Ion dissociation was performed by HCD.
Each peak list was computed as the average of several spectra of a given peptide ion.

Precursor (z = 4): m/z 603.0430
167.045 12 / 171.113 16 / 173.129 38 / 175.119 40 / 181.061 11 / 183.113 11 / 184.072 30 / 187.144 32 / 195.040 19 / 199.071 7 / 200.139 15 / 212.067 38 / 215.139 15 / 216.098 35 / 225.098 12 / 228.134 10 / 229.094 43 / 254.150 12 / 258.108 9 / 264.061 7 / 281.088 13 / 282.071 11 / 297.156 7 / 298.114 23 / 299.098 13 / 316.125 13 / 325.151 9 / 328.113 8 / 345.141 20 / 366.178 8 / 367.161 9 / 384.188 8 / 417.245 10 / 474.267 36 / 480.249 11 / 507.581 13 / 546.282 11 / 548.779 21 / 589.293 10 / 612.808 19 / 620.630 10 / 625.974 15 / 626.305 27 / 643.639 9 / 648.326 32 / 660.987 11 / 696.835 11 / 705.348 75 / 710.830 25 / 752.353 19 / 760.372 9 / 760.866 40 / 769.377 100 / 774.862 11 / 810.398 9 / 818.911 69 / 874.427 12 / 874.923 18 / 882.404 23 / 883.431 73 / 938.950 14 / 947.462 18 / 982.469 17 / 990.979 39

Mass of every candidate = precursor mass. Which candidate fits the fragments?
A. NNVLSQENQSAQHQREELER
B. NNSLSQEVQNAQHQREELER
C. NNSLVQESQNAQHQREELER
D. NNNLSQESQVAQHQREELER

Answer: B
Matched b and y ions by option: 9 for A, 17 for B, 14 for C and 9 for D.

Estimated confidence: secure, 99%
Peaks accounted for:
- y12^2+, 769.377
- y11^2+, 705.348
- y14^2+, 883.431
- y13^2+, 818.911
- b2, 229.094
- y12-17^2+, 760.866
- y1, 175.119
- y16^2+, 990.979
- b2-17, 212.067
- int(SQ), 216.098
- y10^2+, 648.326
- b3-18, 298.114
- y8^2+, 548.779
- int(SQE), 345.141
- y9^2+, 612.808
- y14-17^2+, 874.923
- y15^2+, 947.462
- int(VQ-28), 200.139
- y15-17^2+, 938.950
- b3, 316.125
- b3-17, 299.098
- y14-18^2+, 874.427
- y7^2+, 480.249
- y4, 546.282
- y11-17^2+, 696.835
- y16^3+, 660.987
- int(VQ), 228.134
- y14^3+, 589.293
- y3, 417.245
- y12-18^2+, 760.372
- y13-17^2+, 810.398
- int(QE), 258.108